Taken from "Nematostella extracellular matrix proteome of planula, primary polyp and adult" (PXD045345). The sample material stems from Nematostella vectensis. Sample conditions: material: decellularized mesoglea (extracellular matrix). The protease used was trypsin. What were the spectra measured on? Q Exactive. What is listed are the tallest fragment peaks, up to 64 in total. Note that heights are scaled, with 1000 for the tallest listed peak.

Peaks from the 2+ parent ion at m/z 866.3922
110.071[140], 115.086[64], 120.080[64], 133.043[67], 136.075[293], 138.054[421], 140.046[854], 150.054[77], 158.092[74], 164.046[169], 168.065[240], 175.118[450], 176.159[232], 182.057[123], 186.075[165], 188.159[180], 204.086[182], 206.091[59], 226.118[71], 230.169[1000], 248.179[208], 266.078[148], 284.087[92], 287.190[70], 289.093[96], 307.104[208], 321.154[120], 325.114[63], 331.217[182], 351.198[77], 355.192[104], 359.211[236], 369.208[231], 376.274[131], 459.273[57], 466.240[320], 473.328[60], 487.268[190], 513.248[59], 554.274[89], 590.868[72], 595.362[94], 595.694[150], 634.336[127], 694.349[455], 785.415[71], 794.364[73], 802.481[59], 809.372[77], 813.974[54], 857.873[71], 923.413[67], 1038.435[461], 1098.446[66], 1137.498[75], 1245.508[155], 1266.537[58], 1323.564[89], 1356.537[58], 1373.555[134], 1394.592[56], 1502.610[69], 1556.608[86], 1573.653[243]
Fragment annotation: 175.118 y1; 466.240 y4; 694.349 y6; 809.372 y7; 1098.446 y9; 1245.508 y10; 1373.555 y11; 359.211 b1; 487.268 b2; 634.336 b3; 794.364 b4; 923.413 b5; 1038.435 b6; 1137.498 b7; 1266.537 b8; 1323.564 b9; 1394.592 b10; 158.092 y1-NH3; 321.154 y2-NH3; 1356.537 y11-NH3; 331.217 a1; 459.273 a2; 857.873 p-NH3^2; 120.080 F immonium; 133.043 C(cam) immonium; 136.075 Y immonium; 230.169 intact tag
Assignment: (+229.16)-EQFC(+57.02)EN(+0.98)VEGAYR [0.99]
PTMs: a TMT 6/10/11-plex tag on the N-terminus, carbamidomethylation on C4 and deamidation on N6
Bond coverage: 11 of 11
Protein: EGF-like domain-containing protein (NEMVEDRAFT_v1g182469, A7RVN4)
Position in protein: 243-254
Protein's organism: Nematostella vectensis
Neutral mass: 1730.770 Da
Stretches of unproven order: none